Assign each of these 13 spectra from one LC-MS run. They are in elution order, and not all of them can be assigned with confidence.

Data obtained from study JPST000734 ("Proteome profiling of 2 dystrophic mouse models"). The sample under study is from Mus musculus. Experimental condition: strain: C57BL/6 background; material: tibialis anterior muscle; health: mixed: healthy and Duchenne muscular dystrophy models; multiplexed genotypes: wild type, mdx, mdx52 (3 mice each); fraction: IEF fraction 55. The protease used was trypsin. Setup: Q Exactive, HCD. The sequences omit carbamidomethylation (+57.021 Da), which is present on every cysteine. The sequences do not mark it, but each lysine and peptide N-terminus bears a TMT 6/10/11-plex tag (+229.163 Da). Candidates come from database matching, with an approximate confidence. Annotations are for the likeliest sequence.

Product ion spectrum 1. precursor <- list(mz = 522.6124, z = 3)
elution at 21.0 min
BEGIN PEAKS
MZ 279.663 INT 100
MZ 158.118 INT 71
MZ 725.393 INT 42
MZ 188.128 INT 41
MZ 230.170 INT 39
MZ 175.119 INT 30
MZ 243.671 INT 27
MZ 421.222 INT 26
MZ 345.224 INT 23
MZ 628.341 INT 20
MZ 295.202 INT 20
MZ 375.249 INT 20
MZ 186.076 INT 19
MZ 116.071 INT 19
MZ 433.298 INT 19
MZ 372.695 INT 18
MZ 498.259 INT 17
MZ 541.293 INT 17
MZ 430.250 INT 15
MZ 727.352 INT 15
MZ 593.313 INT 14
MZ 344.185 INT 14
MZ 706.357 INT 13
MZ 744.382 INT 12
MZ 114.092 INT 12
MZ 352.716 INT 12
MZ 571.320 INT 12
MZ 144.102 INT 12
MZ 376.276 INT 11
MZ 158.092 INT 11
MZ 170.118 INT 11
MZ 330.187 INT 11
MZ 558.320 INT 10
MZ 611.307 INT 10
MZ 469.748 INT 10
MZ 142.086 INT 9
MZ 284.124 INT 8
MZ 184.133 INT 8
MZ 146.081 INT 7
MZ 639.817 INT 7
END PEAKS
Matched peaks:
mz,ion
175.119,y_1+
345.224,y_3+
571.320,y_5+
628.341,y_6+
725.393,y_7+
558.320,b_3+
279.663,b_3++
344.185,b_4++
744.382,b_5+
372.695,b_5++
421.222,b_6++
469.748,b_7++
498.259,b_8++
611.307,b_10++
639.817,b_11++
158.092,y_1-NH3+
541.293,b_3-NH3+
727.352,b_5-NH3+
284.124,internal EGP
230.170,intact tag
Interpretation: RGDEGPPGPEGLR, 0.99
Molecular formula: C63[13C]4H109N20[15N]O22
Calculated mass: 1564.8161 Da
Precursor error: -0.4 ppm
Share of listed intensity explained: 54%
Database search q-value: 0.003
Species: Mus musculus

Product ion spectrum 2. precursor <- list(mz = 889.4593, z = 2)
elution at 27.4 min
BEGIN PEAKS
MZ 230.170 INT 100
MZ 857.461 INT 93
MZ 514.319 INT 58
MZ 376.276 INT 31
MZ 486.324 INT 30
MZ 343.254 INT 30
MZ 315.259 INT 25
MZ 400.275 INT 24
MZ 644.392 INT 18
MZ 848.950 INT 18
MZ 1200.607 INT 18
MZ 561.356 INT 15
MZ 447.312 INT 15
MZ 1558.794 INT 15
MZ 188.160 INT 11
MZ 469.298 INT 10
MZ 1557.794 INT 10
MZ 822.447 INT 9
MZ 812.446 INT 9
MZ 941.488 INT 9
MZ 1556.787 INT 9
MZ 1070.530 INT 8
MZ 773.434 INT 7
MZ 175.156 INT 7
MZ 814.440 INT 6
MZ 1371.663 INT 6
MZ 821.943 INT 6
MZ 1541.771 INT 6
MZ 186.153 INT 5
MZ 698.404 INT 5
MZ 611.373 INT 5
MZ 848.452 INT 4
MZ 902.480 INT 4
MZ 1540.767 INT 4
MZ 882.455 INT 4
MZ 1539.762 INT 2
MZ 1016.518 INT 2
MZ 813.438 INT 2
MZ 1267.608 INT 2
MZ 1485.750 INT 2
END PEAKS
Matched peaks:
mz,ion
376.276,y_1+
447.312,y_2+
561.356,y_3+
343.254,b_1+
400.275,b_2+
514.319,b_3+
611.373,b_4+
698.404,b_5+
812.446,b_6+
941.488,b_7+
1070.530,b_8+
644.392,y_4-CH4SO+
773.434,y_5-CH4SO+
902.480,y_6-CH4SO+
1016.518,y_7-CH4SO+
1200.607,y_9-CH4SO+
1371.663,y_11-CH4SO+
1267.608,b_10-CH4SO+
315.259,a_1+
486.324,a_3+
857.461,p-CH4SO++
230.170,intact tag
Interpretation: LGNPSNEEM[Oxidation]NAK, 0.99
Molecular formula: C68[13C]8H126N18[15N]2O26S
Calculated mass: 1776.9082 Da
Precursor error: -2.3 ppm
Share of listed intensity explained: 80%
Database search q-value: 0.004
Species: Mus musculus

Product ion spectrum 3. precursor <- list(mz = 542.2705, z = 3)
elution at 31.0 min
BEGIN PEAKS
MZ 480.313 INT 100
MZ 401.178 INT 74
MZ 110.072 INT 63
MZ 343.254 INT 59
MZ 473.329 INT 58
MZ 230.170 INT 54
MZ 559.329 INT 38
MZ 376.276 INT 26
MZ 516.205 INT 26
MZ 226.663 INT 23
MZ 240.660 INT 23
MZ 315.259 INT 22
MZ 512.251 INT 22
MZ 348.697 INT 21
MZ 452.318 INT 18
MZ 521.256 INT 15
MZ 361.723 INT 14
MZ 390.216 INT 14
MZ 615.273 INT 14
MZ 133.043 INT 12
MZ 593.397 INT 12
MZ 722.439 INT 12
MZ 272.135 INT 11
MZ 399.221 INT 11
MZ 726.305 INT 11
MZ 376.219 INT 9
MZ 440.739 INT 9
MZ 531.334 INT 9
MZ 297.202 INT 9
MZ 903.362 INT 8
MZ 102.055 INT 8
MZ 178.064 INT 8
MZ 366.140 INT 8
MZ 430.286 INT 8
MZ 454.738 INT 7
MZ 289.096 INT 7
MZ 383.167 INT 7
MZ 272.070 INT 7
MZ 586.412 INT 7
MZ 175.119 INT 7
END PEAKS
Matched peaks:
mz,ion
175.119,y_1+
272.135,y_2+
401.178,y_3+
516.205,y_4+
615.273,y_5+
903.362,y_7+
343.254,b_1+
480.313,b_2+
240.660,b_2++
593.397,b_3+
297.202,b_3++
722.439,b_4+
361.723,b_4++
383.167,y_3-H2O+
726.305,y_6-NH3+
315.259,a_1+
452.318,a_2+
289.096,internal CQ
102.055,immonium E
110.072,immonium H
133.043,immonium C(cam)
230.170,intact tag
Interpretation: IHLECQVDED[Dehydrated]R, 0.90
Molecular formula: C65[13C]4H110N19[15N]O23S
Calculated mass: 1623.7878 Da
Precursor error: +1.2 ppm
Share of listed intensity explained: 65%
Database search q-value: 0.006
Species: Mus musculus

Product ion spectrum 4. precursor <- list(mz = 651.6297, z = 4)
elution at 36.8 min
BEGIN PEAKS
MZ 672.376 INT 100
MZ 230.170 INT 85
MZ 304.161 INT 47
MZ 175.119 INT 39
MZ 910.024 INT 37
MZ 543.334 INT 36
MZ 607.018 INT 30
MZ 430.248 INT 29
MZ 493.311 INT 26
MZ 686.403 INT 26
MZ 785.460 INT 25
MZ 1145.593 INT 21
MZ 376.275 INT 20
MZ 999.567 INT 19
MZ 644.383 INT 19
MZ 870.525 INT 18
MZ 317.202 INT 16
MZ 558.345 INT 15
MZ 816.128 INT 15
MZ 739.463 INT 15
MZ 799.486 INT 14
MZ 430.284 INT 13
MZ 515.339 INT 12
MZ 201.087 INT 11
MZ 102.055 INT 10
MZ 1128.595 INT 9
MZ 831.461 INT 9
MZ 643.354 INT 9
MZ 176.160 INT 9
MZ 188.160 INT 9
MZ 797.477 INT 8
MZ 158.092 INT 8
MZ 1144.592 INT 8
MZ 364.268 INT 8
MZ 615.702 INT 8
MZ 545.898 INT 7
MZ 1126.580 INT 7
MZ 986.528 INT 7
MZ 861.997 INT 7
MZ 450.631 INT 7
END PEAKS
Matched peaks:
mz,ion
376.275,y_1+
545.898,y_3++
364.268,y_3+++
739.463,y_6++
493.311,y_6+++
910.024,y_9++
607.018,y_9+++
430.248,b_2+
543.334,b_3+
672.376,b_4+
785.460,b_5+
1126.580,b_8+
515.339,a_3+
644.383,a_4+
102.055,immonium E
230.170,intact tag
Interpretation: E[Methyl]GLELPEDEEEKKK, 0.90
Molecular formula: C104[13C]16H199N21[15N]4O37
Calculated mass: 2602.4877 Da
Precursor error: +0.8 ppm
Share of listed intensity explained: 57%
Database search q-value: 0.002

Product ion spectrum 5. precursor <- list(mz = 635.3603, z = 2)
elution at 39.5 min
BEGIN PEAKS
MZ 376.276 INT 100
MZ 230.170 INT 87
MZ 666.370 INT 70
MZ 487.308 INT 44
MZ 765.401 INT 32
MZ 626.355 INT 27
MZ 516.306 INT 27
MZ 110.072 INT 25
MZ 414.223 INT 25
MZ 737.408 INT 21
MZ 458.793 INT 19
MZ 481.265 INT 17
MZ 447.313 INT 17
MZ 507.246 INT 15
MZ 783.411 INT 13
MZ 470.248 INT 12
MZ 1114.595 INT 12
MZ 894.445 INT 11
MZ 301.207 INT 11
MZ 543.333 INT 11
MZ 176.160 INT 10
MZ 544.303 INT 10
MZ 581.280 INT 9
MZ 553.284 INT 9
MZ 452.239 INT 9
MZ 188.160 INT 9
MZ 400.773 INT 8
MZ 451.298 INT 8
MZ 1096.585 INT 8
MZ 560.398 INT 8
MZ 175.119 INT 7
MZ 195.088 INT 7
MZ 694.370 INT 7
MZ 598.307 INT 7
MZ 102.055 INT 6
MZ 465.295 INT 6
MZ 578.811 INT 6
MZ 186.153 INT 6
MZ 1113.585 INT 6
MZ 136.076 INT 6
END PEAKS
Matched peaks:
mz,ion
376.276,y_1+
301.207,b_1+
581.280,b_3+
694.370,b_4+
765.401,b_5+
894.445,b_6+
487.308,y_2-H2O+
553.284,a_3+
666.370,a_4+
737.408,a_5+
626.355,p-H2O++
102.055,immonium E
230.170,intact tag
Interpretation: ALEIAEK plus a calcium ion in place of two protons (+37.947 Da), site not determined, 0.90
Species: Mus musculus

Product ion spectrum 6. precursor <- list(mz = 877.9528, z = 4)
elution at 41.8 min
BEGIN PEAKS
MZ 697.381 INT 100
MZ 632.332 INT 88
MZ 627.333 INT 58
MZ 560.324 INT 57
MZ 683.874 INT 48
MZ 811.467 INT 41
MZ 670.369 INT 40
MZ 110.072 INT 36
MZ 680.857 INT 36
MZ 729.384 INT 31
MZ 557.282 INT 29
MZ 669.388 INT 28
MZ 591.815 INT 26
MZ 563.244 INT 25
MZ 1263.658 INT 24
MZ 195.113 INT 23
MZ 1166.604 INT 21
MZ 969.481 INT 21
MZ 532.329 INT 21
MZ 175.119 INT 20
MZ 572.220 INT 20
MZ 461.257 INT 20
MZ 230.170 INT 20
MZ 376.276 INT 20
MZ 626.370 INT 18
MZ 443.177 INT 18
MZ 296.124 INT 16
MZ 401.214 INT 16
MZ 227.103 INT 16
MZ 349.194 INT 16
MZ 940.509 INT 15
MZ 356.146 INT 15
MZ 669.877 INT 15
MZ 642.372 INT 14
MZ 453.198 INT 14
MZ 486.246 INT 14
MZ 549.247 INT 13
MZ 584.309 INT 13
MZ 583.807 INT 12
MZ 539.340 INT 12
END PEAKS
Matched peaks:
mz,ion
175.119,y_1+
401.214,y_3+
811.467,y_7+
940.509,y_8+
1166.604,y_10+
583.807,y_10++
1263.658,y_11+
632.332,y_11++
680.857,y_12++
729.384,y_13++
461.257,b_3+
560.324,b_4+
697.381,b_5+
349.194,b_5++
591.815,b_10++
627.333,b_11++
683.874,b_12++
969.481,b_17++
532.329,a_4+
669.388,a_5+
195.113,internal PP
227.103,internal PE
356.146,internal PEE
443.177,internal PSEE
453.198,internal PPEE
486.246,internal PPPGH
557.282,internal PPPGHA
572.220,internal PSEEE
110.072,immonium H
230.170,intact tag
584.309,y_10++ isotope
Interpretation: GSSVHPPPGHAIPSEEELPPPPEEPVTLPER isolated at M+1, 0.99
Molecular formula: C154[13C]4H244N39[15N]O50
Calculated mass: 3506.7885 Da
Share of listed intensity explained: 84%
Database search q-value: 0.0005
Species: Mus musculus

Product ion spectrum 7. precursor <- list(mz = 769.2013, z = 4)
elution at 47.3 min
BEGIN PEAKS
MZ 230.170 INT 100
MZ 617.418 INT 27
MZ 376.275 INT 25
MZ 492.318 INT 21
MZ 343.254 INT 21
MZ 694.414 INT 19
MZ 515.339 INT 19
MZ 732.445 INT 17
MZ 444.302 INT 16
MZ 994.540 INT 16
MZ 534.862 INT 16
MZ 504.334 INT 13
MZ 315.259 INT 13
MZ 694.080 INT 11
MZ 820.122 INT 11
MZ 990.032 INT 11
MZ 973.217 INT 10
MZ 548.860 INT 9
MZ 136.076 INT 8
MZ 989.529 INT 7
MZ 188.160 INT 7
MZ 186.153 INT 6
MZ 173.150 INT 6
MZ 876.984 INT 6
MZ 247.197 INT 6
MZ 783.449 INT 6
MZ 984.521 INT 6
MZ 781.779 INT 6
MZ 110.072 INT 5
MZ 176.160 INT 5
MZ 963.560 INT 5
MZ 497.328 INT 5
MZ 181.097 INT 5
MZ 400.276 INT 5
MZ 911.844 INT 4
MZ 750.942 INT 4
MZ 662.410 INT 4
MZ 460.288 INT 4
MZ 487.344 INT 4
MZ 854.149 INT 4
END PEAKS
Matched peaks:
mz,ion
376.275,y_1+
504.334,y_2+
617.418,y_3+
732.445,y_4+
994.540,y_6+
783.449,y_9++
343.254,b_1+
444.302,b_2+
515.339,b_3+
497.328,b_3-H2O+
315.259,a_1+
487.344,a_3+
230.170,intact tag
Interpretation: LTAPKIPE[Methyl]GEKVDFDDIQK, 0.35; alternatively LTAPKIPEGE[Methyl]KVDFDDIQK, 0.35

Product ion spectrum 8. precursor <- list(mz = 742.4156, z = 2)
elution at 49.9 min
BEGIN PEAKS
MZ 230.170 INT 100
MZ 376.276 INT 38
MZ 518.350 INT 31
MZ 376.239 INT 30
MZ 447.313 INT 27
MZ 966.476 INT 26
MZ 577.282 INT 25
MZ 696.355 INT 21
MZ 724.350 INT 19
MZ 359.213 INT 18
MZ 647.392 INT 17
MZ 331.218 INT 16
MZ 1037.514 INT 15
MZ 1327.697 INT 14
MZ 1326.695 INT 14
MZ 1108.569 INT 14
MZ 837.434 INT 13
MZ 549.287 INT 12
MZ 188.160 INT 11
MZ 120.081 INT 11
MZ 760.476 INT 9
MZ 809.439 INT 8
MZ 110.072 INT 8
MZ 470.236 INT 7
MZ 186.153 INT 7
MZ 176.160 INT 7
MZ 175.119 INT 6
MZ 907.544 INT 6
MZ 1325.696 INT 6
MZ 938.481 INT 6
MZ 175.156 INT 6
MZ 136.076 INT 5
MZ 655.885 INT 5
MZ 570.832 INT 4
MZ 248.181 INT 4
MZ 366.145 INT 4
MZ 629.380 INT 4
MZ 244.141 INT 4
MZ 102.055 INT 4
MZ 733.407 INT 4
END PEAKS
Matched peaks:
mz,ion
376.276,y_1+
447.313,y_2+
518.350,y_3+
647.392,y_4+
760.476,y_5+
907.544,y_6+
359.213,b_1+
577.282,b_2+
724.350,b_3+
837.434,b_4+
966.476,b_5+
1037.514,b_6+
629.380,y_4-H2O+
331.218,a_1+
549.287,a_2+
696.355,a_3+
809.439,a_4+
938.481,a_5+
733.407,p-H2O++
366.145,internal W[Dioxidation]F
102.055,immonium E
120.081,immonium F
230.170,intact tag
Interpretation: EW[Dioxidation]FLEAAK, 0.90
Molecular formula: C64[13C]8H108N12[15N]2O19
Calculated mass: 1482.8124 Da
Precursor error: +2.8 ppm
Share of listed intensity explained: 74%
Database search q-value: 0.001

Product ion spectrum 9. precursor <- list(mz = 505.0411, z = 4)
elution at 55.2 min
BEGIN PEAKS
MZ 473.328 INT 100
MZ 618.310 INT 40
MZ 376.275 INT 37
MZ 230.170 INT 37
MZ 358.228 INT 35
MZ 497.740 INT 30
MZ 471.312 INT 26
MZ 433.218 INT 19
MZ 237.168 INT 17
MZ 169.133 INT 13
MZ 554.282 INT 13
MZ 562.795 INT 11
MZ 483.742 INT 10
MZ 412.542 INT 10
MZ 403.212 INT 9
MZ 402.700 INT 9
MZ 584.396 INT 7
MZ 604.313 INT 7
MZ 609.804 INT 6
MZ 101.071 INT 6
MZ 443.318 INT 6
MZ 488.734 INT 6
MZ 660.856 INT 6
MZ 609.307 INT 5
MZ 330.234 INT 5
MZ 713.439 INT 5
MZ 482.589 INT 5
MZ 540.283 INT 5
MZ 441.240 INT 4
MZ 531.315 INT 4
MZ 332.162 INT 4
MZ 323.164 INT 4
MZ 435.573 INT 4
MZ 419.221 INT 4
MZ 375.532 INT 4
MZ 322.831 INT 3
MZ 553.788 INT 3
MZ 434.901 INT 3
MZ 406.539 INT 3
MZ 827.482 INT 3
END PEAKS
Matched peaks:
mz,ion
376.275,y_1+
473.328,y_2+
237.168,y_2++
358.228,b_1+
471.312,b_2+
584.396,b_3+
713.439,b_4+
827.482,b_5+
330.234,a_1+
443.318,a_2+
101.071,immonium Q
230.170,intact tag
Interpretation: QILENELQIPVPK plus a calcium ion in place of two protons (+37.947 Da), site not determined, 0.90
Species: Mus musculus

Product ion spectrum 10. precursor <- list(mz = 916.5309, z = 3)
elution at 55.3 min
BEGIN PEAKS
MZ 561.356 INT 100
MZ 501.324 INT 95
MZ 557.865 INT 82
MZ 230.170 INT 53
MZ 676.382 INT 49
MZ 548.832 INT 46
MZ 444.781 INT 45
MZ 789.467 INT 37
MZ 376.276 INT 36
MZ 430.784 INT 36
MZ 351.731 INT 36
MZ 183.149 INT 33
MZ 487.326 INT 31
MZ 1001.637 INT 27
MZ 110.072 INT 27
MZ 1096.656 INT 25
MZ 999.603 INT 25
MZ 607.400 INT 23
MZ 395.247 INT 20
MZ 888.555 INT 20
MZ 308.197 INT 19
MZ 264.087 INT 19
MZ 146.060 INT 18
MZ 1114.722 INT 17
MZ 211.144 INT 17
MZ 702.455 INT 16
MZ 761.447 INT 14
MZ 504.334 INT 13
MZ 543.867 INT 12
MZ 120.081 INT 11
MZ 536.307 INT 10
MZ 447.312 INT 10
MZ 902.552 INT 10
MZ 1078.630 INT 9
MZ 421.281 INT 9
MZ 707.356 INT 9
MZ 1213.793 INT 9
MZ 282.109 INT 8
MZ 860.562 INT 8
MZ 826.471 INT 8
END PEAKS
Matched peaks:
mz,ion
376.276,y_1+
447.312,y_2+
761.447,y_11++
561.356,b_3+
1096.656,b_7+
1078.630,b_7-H2O+
120.081,immonium F
230.170,intact tag
Interpretation: FLAFFLQEATLYLGWNRAK isolated at M+1, 0.35

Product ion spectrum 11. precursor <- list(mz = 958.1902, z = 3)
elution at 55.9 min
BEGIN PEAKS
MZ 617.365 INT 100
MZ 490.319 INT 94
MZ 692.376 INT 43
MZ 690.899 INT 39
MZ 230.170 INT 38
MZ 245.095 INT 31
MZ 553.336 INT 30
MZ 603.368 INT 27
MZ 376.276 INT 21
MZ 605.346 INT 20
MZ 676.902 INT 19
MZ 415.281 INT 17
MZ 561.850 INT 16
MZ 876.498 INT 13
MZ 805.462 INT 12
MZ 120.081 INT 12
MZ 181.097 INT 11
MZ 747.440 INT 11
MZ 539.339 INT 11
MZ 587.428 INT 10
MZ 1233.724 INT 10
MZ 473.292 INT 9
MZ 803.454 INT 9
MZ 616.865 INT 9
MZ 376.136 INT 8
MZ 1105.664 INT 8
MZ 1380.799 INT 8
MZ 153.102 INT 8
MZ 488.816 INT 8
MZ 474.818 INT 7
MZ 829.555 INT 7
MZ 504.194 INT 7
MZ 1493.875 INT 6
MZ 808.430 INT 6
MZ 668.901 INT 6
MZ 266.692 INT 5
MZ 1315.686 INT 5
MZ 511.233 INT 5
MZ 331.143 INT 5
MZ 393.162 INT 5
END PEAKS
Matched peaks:
mz,ion
376.276,y_1+
490.319,y_2+
605.346,y_3+
692.376,y_4+
805.462,y_5+
876.498,y_6+
587.428,b_1+
829.555,b_3+
415.281,b_3++
488.816,b_4++
1105.664,b_5+
553.336,b_5++
1233.724,b_6+
617.365,b_6++
1380.799,b_7+
690.899,b_7++
1493.875,b_8+
747.440,b_8++
473.292,y_2-NH3+
1315.686,y_10-CH4SO+
245.095,internal PM[Oxidation]
331.143,internal MQA
376.136,internal PM[Oxidation]M
504.194,internal PM[Oxidation]MQ
120.081,immonium F
230.170,intact tag
Interpretation: KIEFEQFLPM[Oxidation]MQAISN[Deamidated]NK, 0.50; alternatively KIEFEQFLPMM[Oxidation]QAISN[Deamidated]NK, 0.45; alternatively KIEFEQFLP[Oxidation]MMQAISN[Deamidated]NK, 0.05
Species: Mus musculus

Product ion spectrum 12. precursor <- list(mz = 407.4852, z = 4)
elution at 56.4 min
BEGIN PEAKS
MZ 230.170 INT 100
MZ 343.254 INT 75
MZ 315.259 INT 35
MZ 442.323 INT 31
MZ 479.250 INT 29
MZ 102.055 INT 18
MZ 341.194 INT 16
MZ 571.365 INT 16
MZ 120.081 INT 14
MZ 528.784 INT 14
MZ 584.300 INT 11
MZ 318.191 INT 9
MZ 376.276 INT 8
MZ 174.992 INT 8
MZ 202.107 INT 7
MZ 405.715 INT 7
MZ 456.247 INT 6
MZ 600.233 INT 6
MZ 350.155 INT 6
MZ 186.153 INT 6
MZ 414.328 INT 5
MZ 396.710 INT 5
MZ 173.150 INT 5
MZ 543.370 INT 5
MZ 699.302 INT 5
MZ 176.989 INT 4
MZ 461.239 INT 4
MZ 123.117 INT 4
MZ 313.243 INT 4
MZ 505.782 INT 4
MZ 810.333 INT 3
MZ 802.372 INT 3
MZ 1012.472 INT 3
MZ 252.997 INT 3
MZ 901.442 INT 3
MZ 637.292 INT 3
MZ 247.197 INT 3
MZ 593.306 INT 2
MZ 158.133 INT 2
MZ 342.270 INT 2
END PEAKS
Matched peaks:
mz,ion
376.276,y_1+
405.715,y_5++
479.250,y_6++
528.784,y_7++
593.306,y_8++
343.254,b_1+
442.323,b_2+
571.365,b_3+
396.710,y_5-H2O++
584.300,y_8-H2O++
315.259,a_1+
414.328,a_2+
543.370,a_3+
102.055,immonium E
120.081,immonium F
230.170,intact tag
Interpretation: IVEVFEIGPK, carrying a calcium ion in place of two protons (+37.947 Da) at an undetermined site, 0.90
Species: Mus musculus

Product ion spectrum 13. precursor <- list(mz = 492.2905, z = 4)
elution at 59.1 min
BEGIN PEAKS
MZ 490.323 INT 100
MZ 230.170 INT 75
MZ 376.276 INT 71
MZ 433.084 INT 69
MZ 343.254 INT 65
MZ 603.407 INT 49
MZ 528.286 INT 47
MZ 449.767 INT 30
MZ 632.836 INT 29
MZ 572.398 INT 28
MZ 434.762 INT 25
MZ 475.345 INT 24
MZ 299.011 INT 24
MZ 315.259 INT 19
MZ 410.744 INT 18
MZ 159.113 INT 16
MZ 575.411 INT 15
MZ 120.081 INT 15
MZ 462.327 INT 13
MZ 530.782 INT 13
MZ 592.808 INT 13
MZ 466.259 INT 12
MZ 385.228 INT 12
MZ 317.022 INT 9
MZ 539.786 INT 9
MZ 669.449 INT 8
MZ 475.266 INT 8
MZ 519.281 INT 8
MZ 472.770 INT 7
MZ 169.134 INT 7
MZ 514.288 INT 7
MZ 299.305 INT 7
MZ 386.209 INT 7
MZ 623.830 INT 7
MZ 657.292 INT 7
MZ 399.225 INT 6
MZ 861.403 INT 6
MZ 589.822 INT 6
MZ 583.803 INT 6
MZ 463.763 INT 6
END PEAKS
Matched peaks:
mz,ion
376.276,y_1+
475.345,y_2+
572.398,y_3+
669.449,y_4+
475.266,y_6++
539.786,y_7++
632.836,y_9++
343.254,b_1+
490.323,b_2+
603.407,b_3+
466.259,y_6-H2O++
530.782,y_7-H2O++
623.830,y_9-H2O++
315.259,a_1+
462.327,a_2+
575.411,a_3+
120.081,immonium F
230.170,intact tag
Interpretation: IFIVSVEELPPVK with a potassium ion in place of a proton (+37.956 Da); the site is not settled, 0.90
Species: Mus musculus